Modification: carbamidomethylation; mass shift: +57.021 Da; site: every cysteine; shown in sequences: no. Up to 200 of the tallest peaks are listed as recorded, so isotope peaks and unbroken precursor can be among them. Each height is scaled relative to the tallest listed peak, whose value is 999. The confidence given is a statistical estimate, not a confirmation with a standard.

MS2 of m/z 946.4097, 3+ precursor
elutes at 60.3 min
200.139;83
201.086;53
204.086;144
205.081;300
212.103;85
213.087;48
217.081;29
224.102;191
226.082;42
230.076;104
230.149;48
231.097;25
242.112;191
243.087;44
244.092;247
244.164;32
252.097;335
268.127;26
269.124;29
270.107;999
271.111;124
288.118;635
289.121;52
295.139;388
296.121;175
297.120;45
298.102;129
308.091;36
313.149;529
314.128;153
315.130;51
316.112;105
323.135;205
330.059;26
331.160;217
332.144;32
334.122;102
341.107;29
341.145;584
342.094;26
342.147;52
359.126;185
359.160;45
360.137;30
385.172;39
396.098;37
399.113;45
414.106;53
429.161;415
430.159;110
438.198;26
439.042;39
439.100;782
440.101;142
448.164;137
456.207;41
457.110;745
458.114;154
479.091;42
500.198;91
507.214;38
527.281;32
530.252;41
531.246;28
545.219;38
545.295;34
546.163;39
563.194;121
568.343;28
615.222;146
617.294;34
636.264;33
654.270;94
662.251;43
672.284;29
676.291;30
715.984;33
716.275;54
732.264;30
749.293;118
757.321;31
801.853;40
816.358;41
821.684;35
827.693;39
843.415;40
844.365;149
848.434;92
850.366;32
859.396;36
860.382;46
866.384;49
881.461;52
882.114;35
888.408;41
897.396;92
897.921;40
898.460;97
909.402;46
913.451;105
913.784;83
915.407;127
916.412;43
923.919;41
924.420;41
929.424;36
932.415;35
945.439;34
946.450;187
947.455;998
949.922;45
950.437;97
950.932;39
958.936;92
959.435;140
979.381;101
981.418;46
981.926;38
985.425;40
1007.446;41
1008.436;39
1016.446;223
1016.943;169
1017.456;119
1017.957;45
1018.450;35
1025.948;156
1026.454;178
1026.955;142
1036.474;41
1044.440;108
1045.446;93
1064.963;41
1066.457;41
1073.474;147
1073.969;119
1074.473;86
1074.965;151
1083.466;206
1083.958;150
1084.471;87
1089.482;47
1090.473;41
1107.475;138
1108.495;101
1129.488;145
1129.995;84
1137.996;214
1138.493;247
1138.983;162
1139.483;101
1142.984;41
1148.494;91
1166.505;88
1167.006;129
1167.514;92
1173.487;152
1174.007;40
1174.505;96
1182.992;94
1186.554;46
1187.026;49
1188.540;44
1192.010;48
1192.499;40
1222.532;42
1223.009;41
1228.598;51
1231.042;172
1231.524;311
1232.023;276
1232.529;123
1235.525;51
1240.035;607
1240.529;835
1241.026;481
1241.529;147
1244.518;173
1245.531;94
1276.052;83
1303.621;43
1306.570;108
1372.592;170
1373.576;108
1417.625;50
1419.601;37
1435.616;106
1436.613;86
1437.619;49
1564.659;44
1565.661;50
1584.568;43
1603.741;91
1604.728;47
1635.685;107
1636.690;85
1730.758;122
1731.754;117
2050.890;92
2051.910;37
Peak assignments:
| m/z | ion |
|---|---|
| 270.107 | b(3)-H2O |
| 1240.529 | y(23)++ isotope |
| 288.118 | b(3) |
| 1240.035 | y(23)++ |
| 341.145 | b(4)-H2O |
| 1241.026 | y(23)++ 2nd isotope |
| 429.161 | int(PSEN[+0.9840]) |
| 1231.524 | y(23)-NH3++ |
| 205.081 | y(2) |
| 1232.023 | y(23)-NH3++ isotope |
| 1138.493 | b(22)++ isotope |
| 244.092 | int(NE) |
| 331.160 | a(4) |
| 1137.996 | b(22)++ |
| 1083.466 | y(20)++ |
| 1026.454 | y(19)++ isotope |
| 1231.042 | y(23)-H2O++ |
| 1025.948 | y(19)++ |
| 1074.965 | y(20)-NH3++ |
| 1241.529 | y(23)++ 3rd isotope |
| 615.222 | int(PSEN[+0.9840]GE) |
| 1129.488 | b(22)-NH3++ |
| 1026.955 | y(19)++ 2nd isotope |
| 1107.475 | y(10) |
| 448.164 | y(4) |
| 271.111 | b(3)-H2O isotope |
| 1232.529 | y(23)-NH3++ 2nd isotope |
| 1730.758 | b(17) |
| 563.194 | y(5) |
| 749.293 | y(7) |
| 1731.754 | b(17) isotope |
| 1306.570 | y(12) |
| 1635.685 | y(15) |
| 1435.616 | y(13) |
| 316.112 | y(3)-H2O |
| 230.076 | int(DN) |
| 334.122 | y(3) |
| 979.381 | y(9) |
| 654.270 | b(7)-H2O |
| 1182.992 | y(22)-NH3++ |
| 2050.890 | y(19) |
| 1436.613 | y(13) isotope |
| 1636.690 | y(15) isotope |
| 1129.995 | b(22)-NH3++ isotope |
| 200.139 | int(KA) |
| 201.086 | int(AE) |
| 289.121 | b(3) isotope |
| 342.147 | b(4)-H2O isotope |
| 1235.525 | y(11) |
| 1565.661 | y(14) isotope |
| 1417.625 | y(13)-H2O |
| 1437.619 | y(13) 2nd isotope |
| 1187.026 | b(23)-NH3++ |
| 213.087 | int(ET-H2O) |
| 230.149 | int(TK) |
| 1089.482 | y(10)-H2O |
| 359.160 | b(4) |
| 1564.659 | y(14) |
| 662.251 | y(6) |
| 226.082 | int(NE-H2O) |
| 924.420 | y(17)-H2O++ isotope |
| 456.207 | b(5) |
| 923.919 | y(17)-H2O++ |
| 801.853 | b(16)++ |
| 385.172 | int(APSE) |
| 546.163 | y(5)-NH3 |
| 2051.910 | y(19) isotope |
| 757.321 | b(15)-H2O++ |
| 732.264 | y(7)-NH3 |
| 217.081 | int(SE) |
| 672.284 | b(7) |
| 438.198 | b(5)-H2O |
| 231.097 | int(ET) |
Peptide matches:
1) EGTAPSEN[+0.9840]GETKAEEAQKTESVDNEGE: 0.98
PTMs: deamidation on N8 | Calculated monoisotopic mass: 2836.2006 Da | Precursor error: +2.3 ppm | Protein match: High mobility group nucleosome-binding domain-containing protein 3 (EGK_15101, G7MPS5) | Location: 68-94

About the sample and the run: The study covers Macaca mulatta and Rattus norvegicus. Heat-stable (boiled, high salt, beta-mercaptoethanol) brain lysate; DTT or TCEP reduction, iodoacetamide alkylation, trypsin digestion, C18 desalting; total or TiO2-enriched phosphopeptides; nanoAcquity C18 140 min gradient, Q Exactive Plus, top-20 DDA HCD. Experimental condition: material: dorsolateral prefrontal cortex; time: 15.5 years of age; age group: young; extract: heat-stable fraction, TiO2 phosphopeptide enrichment. Cleavage enzyme: trypsin.